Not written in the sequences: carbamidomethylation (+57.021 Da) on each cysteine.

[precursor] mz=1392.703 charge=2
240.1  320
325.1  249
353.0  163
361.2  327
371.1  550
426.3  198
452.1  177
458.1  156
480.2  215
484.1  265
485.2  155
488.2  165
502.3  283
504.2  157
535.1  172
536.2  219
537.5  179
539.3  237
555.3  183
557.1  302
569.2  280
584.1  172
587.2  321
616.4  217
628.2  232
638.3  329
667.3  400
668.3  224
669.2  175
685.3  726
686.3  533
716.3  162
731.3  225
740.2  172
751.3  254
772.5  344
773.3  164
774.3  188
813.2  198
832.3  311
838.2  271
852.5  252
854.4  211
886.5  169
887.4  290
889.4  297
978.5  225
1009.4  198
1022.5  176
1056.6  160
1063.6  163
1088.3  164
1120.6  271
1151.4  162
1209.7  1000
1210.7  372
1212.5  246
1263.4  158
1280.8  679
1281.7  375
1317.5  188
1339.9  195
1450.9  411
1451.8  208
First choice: EQEDPTGDSEVFGIAPLLNSPNITIK
Probability: 0.90
Competing matches: none
PTMs: none; Elemental formula: C122H194N30O44; Monoisotopic mass: 2783.3865 Da; Cleavages seen: 8 of 25; Species: Trichodesmium erythraeum; Precursor neutral mass: 2783.391 Da; Order taken from the database: E1-E10, V11-F12, G13-I14, P16-L18, P21-I23, T24-K26
Annotation:
1209.7  y11
685.3  y6
1280.8  y12
1450.9  y14
1281.7  y12 iso1
1210.7  y11 iso1
772.5  y7
361.2  y3
240.1  b2-H2O
484.1  b4-H2O
1451.8  y14 iso1
1317.5  b12-NH3
886.5  y8
773.3  y7 iso1
1088.3  b10

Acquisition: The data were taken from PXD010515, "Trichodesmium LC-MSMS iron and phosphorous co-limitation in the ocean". Species of origin: Trichodesmium erythraeum IMS101. The proteins had been digested by trypsin. Mass spectrometer used: Orbitrap Fusion. Fragment masses are of low resolution, good to about 0.5 m/z.